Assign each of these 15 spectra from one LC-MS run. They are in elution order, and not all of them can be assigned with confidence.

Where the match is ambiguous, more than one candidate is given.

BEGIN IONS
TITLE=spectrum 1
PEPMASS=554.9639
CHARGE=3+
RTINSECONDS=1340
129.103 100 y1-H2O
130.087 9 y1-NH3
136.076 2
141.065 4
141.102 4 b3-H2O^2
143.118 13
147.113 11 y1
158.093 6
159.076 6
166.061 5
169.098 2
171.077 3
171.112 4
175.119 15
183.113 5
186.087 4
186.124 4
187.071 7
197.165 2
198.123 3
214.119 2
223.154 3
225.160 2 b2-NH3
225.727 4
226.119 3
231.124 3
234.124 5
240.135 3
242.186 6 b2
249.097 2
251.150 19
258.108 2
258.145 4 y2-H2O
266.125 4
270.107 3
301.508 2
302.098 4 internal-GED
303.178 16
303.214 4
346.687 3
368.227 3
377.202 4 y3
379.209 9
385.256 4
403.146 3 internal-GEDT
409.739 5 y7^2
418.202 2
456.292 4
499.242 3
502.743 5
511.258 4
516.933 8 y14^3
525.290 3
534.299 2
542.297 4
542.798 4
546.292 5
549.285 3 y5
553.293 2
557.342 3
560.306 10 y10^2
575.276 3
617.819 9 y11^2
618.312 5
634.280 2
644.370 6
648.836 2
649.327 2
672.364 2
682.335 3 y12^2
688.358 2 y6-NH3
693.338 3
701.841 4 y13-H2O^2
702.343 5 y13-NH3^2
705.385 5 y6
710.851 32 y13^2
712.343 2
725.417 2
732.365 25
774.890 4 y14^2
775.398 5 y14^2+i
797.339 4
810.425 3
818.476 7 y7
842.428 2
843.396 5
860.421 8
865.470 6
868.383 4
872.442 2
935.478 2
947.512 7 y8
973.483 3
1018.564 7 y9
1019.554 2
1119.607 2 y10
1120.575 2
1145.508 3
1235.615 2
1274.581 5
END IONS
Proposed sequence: LKGEDTAEIRTATEK at M+1, 0.99
Modifications: none | Molecular formula: C69H120N20O27 | Explained intensity: 44% | Observed mass: 1661.870 Da (M+1 peak)

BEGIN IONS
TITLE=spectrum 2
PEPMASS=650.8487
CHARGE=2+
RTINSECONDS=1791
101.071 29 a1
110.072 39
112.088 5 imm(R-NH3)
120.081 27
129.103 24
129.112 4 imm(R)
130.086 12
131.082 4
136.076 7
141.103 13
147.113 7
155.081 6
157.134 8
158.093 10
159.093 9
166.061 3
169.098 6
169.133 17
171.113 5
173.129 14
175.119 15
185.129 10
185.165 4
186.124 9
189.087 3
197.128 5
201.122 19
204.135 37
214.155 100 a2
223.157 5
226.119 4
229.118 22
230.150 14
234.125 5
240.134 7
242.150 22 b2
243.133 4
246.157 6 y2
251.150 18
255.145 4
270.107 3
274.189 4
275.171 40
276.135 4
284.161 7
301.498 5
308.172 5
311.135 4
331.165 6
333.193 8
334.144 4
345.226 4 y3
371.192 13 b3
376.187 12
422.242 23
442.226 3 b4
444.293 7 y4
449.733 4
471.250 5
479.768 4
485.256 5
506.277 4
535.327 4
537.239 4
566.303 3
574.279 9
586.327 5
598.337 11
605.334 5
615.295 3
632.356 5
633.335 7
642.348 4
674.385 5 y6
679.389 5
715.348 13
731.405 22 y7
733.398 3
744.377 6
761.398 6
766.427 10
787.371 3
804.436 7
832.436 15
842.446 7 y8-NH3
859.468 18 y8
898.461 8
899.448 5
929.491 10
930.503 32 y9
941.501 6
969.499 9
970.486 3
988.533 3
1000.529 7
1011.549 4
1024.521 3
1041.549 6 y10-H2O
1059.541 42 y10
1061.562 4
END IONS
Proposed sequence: [Carbamidomethyl]-AIEAQGTEVVRA, 0.55
Observed mass: 1299.683 Da

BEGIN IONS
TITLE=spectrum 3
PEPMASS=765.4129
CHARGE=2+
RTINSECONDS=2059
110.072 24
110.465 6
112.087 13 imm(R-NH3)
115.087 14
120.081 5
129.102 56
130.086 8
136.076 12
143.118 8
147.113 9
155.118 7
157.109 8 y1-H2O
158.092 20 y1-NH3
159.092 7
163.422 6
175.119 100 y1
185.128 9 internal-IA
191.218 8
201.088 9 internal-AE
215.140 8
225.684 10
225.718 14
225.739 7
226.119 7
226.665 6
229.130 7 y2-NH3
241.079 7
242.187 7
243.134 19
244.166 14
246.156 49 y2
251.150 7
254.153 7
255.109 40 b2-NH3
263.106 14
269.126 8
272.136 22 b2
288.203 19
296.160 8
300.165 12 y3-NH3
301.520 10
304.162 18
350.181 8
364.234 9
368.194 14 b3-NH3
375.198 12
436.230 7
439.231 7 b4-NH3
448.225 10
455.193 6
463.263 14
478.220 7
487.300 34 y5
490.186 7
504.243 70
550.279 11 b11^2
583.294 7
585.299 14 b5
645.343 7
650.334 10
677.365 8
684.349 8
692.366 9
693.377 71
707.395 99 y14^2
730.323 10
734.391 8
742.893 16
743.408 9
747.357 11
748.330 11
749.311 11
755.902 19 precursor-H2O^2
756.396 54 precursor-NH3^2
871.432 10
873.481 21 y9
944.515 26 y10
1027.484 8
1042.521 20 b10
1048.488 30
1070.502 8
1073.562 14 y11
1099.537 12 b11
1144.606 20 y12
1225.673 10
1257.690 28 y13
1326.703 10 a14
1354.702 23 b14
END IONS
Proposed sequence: DRIAEAGTVEGLAAR at M+1, 0.99
Modifications: none | Molecular formula: C63H109N21O23 | Explained intensity: 48% | Observed mass: 1528.811 Da (M+1 peak)

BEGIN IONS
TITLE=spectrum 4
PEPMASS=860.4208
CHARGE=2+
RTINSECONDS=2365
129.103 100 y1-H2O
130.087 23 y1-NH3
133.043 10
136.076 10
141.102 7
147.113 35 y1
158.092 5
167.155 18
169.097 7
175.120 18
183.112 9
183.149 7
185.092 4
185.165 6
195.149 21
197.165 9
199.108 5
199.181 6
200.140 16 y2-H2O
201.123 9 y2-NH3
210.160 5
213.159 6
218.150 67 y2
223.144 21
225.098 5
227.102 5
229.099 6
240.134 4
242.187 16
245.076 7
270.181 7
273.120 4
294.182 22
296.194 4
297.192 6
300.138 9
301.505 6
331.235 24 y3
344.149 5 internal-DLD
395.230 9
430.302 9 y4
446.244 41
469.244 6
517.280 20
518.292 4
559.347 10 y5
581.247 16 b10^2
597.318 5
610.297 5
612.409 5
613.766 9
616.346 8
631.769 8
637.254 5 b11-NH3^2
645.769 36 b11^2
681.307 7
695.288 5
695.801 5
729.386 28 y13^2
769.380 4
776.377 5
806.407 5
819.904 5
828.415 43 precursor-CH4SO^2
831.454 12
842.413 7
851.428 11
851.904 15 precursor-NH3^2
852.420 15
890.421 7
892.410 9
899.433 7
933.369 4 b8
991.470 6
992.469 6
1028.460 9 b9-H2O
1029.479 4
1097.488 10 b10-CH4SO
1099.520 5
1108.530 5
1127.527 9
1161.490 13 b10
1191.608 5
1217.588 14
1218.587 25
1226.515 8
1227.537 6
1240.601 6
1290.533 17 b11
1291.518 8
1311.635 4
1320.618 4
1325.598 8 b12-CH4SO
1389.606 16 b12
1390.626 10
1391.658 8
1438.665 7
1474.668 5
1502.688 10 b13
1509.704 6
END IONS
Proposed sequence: M[Oxidation]N[Deamidated]GIDRNDLDEVIAK, 0.99
Modifications: oxidation on M1 and deamidation on N2 | Molecular formula: C70H118N20O28S | Explained intensity: 45% | Observed mass: 1718.827 Da

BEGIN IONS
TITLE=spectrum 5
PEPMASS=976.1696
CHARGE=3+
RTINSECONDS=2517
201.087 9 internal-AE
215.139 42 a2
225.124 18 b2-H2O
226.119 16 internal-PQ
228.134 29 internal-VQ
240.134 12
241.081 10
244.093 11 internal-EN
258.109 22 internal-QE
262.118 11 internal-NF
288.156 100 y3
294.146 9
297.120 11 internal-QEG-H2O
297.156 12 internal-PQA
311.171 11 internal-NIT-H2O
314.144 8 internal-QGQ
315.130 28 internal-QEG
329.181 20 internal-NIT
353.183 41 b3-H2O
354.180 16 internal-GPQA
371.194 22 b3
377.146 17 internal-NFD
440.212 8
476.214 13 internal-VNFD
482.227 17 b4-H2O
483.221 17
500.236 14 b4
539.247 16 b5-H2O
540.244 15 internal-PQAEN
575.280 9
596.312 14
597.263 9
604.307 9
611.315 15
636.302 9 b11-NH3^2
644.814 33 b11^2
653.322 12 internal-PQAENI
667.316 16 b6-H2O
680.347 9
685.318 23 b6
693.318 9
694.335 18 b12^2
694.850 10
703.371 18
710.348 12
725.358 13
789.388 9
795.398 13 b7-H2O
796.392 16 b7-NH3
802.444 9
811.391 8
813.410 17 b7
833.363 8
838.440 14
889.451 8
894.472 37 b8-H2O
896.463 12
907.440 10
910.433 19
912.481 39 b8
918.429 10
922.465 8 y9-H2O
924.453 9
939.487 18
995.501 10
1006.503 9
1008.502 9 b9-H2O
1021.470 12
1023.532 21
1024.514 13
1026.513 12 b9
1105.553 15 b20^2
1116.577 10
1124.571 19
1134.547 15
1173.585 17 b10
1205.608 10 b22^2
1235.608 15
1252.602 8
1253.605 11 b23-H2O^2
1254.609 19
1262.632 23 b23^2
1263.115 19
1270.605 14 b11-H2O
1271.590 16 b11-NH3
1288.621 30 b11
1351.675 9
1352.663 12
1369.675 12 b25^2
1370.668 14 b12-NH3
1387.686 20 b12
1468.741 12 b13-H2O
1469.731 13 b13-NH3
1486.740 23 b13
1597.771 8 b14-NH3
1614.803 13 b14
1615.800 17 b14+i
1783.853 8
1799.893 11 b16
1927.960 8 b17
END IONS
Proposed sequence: ELQEGQKVNFDVVQGQKGPQAENITPA at M+2, 0.98
Modifications: none | Molecular formula: C126H202N36O44 | Explained intensity: 67% | Observed mass: 2925.487 Da (M+2 peak)

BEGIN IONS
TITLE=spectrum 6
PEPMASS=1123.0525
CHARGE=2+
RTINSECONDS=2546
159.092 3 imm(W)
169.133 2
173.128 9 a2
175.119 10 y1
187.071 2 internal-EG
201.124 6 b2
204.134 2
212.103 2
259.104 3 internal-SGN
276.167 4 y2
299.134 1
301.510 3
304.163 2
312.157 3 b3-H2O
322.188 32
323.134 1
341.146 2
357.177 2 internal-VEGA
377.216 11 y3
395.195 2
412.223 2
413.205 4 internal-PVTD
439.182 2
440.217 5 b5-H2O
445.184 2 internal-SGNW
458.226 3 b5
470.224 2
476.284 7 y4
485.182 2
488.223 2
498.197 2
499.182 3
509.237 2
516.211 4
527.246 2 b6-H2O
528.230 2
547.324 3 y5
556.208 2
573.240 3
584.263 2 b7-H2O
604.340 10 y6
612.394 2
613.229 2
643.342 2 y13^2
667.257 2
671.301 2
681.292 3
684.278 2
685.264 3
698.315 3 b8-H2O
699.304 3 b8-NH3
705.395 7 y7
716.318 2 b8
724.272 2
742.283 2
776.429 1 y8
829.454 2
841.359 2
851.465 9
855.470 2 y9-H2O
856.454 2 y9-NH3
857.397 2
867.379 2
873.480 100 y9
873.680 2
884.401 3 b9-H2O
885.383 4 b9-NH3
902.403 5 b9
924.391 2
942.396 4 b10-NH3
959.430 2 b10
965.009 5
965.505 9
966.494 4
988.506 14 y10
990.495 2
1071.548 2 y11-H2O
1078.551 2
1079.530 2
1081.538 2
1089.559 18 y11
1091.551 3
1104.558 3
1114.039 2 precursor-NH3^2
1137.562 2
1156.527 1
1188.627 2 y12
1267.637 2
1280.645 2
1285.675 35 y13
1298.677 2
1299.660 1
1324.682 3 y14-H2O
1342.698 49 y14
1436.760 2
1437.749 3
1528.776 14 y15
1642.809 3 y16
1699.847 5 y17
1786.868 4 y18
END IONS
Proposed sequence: TVEGASGNWGPVTDPATGAVTTR at M+1, 0.99
Modifications: none | Molecular formula: C95H150N28O35 | Explained intensity: 70% | Observed mass: 2244.090 Da (M+1 peak)

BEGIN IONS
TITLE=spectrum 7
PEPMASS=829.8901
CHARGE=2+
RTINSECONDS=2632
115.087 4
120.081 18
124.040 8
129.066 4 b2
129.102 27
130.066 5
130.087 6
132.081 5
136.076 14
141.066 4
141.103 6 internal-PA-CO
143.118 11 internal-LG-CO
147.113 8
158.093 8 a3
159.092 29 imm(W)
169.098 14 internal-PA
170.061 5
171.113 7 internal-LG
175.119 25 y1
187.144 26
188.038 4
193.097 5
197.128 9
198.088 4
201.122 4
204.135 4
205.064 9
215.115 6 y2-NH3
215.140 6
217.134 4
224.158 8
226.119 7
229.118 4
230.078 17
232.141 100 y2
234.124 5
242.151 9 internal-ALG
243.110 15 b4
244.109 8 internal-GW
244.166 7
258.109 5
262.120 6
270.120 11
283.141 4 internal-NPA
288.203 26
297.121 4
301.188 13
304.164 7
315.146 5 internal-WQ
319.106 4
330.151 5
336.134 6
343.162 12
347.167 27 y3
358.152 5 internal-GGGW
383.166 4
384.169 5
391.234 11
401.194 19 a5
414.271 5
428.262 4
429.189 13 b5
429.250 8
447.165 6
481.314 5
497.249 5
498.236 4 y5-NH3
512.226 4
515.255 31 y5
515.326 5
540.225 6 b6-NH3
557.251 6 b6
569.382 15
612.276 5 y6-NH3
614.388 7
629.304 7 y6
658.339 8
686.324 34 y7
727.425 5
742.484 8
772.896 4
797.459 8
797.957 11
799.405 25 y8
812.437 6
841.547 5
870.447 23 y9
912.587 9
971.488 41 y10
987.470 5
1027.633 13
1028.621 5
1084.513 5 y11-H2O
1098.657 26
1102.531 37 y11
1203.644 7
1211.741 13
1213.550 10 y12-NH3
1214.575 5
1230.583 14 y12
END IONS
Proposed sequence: AGGGWQMTALGNPAN[Deamidated]GR, 0.99
Modifications: deamidation on N15 | Molecular formula: C69H107N23O23S | Explained intensity: 51% | Observed mass: 1657.766 Da

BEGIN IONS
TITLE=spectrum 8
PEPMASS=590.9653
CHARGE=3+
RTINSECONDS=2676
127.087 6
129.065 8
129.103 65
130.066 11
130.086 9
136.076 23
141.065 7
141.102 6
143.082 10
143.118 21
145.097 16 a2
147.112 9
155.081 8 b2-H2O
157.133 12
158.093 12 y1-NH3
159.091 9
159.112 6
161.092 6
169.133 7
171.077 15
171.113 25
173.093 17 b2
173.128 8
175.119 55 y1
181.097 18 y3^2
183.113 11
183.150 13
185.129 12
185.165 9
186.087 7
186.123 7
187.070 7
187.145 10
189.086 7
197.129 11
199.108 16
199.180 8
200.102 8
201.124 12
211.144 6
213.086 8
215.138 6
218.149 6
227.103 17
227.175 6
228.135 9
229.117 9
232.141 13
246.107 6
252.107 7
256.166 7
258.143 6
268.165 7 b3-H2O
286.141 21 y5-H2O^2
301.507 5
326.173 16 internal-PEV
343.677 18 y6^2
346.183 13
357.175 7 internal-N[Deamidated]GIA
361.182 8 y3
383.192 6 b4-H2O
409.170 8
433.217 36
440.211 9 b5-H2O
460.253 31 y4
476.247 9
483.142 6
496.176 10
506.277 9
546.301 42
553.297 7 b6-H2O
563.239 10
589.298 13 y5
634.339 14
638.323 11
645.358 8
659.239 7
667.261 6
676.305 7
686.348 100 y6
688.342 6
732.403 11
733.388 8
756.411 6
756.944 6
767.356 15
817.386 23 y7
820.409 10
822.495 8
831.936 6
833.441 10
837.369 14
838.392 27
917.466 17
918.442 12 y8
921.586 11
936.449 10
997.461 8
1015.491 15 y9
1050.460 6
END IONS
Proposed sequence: ATIN[Deamidated]GIANPTMPEVGER, 0.80 / ATINGIAN[Deamidated]PTMPEVGER, 0.05
Observed mass: 1769.874 Da

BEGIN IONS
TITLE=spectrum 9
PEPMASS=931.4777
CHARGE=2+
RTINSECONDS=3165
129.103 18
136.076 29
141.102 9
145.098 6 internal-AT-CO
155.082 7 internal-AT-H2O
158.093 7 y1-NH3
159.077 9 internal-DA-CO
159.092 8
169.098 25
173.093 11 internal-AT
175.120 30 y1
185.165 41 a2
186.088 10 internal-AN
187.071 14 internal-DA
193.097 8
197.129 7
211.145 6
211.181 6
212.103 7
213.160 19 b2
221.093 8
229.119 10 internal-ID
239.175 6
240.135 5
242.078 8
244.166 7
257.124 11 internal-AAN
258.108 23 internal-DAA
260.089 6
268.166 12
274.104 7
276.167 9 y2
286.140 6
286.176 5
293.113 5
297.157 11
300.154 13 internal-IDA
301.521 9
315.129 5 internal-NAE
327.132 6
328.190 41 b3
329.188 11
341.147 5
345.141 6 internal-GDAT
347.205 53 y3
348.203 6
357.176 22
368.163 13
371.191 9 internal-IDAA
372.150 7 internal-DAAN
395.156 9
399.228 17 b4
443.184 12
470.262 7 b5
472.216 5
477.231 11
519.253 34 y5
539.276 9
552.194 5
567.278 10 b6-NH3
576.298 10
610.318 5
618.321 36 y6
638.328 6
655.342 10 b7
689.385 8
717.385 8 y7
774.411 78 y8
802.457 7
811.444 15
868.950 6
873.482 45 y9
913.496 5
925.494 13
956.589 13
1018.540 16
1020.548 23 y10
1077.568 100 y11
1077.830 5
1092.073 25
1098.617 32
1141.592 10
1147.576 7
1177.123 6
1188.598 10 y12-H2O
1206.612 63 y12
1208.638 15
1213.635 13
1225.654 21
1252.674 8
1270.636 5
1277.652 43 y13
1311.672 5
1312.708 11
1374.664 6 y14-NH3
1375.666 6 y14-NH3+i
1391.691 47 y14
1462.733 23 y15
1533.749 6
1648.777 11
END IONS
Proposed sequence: VIDAANAEGFVGVVGDATR at M+1, 0.99
Modifications: none | Molecular formula: C80H129N23O28 | Explained intensity: 60% | Observed mass: 1860.941 Da (M+1 peak)

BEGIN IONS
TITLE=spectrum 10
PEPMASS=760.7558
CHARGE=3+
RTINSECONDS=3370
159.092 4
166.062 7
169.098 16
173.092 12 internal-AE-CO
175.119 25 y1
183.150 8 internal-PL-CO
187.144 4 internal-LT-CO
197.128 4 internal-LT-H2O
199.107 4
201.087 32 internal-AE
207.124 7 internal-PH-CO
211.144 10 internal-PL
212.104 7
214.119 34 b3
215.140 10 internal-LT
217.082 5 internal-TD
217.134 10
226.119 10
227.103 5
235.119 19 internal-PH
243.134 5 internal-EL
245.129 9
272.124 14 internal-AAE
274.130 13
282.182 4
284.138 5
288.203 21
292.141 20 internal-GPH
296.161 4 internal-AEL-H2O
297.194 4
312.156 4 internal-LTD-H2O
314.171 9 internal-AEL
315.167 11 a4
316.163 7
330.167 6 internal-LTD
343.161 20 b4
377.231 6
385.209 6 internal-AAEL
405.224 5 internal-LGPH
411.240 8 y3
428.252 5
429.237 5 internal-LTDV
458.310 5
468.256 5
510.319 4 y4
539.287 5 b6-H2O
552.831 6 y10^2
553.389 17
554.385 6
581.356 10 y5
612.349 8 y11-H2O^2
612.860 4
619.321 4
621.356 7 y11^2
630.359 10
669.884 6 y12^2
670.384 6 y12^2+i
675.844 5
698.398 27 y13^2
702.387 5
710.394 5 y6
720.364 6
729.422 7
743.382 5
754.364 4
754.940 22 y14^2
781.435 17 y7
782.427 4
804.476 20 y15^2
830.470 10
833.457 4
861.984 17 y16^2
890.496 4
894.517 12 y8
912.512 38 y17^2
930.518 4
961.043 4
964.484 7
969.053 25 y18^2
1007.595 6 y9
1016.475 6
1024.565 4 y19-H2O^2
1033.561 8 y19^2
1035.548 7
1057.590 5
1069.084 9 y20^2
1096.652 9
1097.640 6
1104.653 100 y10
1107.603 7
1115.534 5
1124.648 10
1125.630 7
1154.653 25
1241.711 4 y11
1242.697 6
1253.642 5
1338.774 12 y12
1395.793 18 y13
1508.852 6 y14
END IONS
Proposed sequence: AAAELTDVLGPHPLLAEAVHVR at M+1, 0.99
Modifications: none | Molecular formula: C102H167N29O30 | Explained intensity: 66% | Observed mass: 2279.246 Da (M+1 peak)

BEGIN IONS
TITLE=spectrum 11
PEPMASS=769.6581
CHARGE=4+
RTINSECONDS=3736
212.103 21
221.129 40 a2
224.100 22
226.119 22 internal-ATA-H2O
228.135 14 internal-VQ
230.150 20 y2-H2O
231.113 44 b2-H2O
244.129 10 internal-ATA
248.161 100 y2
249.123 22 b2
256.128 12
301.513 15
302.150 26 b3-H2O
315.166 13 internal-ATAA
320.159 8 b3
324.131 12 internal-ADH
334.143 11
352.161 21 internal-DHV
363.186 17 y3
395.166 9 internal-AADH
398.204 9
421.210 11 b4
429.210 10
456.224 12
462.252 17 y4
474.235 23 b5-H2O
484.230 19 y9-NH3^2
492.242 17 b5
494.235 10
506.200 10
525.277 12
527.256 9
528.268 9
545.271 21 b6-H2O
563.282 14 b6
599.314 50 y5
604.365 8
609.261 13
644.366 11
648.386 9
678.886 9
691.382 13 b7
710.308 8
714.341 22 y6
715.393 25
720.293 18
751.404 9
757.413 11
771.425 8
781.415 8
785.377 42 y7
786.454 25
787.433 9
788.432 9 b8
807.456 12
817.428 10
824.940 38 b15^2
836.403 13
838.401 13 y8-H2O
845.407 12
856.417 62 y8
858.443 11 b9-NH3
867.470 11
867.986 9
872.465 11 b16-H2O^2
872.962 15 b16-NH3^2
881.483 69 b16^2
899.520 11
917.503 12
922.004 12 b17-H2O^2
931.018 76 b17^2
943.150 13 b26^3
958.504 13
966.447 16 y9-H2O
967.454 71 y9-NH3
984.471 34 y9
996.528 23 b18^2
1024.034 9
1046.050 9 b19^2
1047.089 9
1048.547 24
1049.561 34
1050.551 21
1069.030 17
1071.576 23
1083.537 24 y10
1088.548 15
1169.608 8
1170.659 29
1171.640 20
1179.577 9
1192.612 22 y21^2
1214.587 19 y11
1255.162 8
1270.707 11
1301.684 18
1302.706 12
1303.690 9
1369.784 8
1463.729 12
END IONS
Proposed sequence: FTATAAKPSFIREDLLVMVQAADHVDTK at M+1, 0.99
Modifications: none | Molecular formula: C137H220N36O42S | Explained intensity: 62% | Observed mass: 3074.603 Da (M+1 peak)

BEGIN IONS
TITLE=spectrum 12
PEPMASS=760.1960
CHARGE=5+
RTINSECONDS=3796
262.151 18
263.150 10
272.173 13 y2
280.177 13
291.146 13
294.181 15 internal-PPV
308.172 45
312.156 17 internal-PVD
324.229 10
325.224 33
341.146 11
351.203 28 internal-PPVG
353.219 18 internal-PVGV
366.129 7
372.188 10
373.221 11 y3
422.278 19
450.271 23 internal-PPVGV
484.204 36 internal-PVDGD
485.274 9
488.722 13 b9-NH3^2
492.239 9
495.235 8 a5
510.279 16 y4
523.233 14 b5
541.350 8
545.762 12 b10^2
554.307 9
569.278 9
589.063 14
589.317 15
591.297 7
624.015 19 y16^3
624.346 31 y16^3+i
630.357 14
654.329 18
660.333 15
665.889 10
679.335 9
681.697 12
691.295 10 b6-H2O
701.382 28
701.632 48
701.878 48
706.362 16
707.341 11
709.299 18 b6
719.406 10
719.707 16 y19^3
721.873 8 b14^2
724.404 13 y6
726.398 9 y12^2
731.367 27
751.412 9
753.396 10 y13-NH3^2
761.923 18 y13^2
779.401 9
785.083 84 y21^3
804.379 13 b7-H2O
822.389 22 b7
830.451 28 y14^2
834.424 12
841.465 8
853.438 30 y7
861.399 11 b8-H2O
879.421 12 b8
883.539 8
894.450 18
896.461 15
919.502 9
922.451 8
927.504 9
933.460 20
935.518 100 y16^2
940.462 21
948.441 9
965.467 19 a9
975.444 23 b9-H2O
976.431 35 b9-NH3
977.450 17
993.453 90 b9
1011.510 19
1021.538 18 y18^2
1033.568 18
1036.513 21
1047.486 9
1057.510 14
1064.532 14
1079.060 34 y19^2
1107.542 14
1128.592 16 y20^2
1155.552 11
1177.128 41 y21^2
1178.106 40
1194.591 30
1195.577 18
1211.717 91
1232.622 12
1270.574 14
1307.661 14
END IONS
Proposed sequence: EGQAHWLGNPPVGVPVDGDPLHALRETVETLHTPR at M+2, 0.99
Modifications: none | Molecular formula: C168H260N50O51 | Explained intensity: 48% | Observed mass: 3795.944 Da (M+2 peak)

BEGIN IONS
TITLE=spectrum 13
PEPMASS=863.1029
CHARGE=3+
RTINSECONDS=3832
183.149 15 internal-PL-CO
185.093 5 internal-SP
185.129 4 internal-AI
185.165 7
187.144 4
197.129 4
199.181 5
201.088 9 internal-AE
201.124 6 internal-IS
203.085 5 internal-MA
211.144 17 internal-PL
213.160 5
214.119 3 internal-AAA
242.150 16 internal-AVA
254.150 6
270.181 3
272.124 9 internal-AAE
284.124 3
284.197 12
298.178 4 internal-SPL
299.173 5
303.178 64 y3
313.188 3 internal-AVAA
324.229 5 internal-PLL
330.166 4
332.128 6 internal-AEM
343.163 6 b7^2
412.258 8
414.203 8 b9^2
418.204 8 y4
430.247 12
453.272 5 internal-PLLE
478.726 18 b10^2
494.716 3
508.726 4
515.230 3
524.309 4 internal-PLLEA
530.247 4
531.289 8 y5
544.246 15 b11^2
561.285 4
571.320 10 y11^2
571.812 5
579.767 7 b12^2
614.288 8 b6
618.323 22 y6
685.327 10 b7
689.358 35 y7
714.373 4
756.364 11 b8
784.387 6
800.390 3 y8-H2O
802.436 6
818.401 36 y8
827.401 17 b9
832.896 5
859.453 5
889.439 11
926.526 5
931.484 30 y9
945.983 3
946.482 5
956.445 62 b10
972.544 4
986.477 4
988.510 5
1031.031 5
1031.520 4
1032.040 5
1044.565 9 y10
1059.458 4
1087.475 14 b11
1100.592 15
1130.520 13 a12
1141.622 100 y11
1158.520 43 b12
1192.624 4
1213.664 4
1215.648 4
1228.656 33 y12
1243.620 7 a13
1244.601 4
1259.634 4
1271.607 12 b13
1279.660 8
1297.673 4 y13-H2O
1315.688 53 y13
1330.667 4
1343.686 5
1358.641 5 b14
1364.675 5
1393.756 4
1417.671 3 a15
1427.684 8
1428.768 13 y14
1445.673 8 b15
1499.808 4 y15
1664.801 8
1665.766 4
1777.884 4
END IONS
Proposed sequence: GDDRAVAAAEMAISSPLLEASIDGAR at M+1, 0.99
Modifications: none | Molecular formula: C107H180N32O40S | Explained intensity: 75% | Observed mass: 2586.287 Da (M+1 peak)

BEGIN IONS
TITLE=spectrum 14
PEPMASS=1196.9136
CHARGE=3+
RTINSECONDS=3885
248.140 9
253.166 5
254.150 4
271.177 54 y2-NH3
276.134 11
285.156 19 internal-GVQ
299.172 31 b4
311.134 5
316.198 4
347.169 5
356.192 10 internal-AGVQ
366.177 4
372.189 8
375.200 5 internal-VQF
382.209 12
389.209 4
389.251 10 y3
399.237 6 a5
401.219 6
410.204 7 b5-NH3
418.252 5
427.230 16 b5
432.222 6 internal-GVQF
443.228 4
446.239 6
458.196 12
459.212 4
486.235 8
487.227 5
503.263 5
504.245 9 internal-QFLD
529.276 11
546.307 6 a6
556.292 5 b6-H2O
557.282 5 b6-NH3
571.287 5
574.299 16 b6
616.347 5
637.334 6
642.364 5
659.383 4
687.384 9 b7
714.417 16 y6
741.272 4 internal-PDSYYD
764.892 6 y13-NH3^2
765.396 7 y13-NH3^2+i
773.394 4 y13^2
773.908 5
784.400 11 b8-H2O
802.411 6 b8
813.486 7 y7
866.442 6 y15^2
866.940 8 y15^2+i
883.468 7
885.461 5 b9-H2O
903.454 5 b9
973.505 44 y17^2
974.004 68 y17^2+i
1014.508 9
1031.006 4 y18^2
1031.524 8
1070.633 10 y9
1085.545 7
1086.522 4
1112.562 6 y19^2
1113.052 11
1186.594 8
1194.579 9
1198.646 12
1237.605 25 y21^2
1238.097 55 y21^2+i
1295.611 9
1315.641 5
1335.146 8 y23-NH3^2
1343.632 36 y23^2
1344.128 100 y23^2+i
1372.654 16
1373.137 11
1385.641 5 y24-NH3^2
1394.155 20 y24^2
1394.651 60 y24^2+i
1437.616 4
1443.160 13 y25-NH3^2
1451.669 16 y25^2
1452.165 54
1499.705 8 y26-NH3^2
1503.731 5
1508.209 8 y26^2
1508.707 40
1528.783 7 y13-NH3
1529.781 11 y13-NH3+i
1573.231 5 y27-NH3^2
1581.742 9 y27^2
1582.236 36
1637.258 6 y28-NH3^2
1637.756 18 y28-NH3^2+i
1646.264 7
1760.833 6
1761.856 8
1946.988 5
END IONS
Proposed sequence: AAGVQFLDTPDSYYDTLGEW[Dioxidation]AGETRVPVETLR, 0.80
Observed mass: 3587.719 Da

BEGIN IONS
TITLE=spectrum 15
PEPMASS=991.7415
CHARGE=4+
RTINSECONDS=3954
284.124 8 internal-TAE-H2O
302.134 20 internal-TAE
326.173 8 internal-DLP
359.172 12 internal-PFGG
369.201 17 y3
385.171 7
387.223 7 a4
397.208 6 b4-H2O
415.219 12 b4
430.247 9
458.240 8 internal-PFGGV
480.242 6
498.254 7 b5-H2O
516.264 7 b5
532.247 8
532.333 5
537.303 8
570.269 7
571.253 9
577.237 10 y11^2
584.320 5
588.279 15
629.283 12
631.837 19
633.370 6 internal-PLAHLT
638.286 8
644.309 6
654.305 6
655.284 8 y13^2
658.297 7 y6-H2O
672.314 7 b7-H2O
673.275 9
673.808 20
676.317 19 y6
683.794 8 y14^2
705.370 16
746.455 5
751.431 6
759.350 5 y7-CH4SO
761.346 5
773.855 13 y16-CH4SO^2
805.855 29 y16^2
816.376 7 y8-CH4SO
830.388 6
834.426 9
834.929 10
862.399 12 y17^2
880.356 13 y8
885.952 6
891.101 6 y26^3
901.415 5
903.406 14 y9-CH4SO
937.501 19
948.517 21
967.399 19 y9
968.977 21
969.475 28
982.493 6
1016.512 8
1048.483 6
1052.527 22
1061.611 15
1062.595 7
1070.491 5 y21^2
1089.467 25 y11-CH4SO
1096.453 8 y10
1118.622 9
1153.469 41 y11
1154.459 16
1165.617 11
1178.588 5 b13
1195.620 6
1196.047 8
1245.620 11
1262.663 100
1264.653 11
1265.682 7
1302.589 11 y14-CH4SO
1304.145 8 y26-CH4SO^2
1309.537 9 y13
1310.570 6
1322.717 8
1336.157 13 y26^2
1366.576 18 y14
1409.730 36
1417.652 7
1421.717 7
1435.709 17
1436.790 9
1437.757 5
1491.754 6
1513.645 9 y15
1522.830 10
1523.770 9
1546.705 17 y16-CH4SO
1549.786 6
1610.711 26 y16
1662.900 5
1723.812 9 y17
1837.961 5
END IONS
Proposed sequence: LTAETSSGGLGFGLPLAHLTISDLPFGGVGESGM[Oxidation]GSYHGR at M+2, 0.90
Modifications: oxidation on M34 | Molecular formula: C174H269N47O57S | Explained intensity: 42% | Observed mass: 3962.937 Da (M+2 peak)

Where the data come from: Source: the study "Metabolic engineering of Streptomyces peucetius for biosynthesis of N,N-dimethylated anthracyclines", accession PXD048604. Sample source (organism): Streptomyces peucetius subsp. caesius. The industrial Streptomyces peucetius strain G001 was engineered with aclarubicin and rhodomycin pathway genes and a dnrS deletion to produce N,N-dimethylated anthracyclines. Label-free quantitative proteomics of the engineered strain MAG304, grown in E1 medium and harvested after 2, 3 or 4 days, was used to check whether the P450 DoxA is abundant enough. The protease used was trypsin. The spectra come from Q Exactive HF, and fragmentation was by HCD.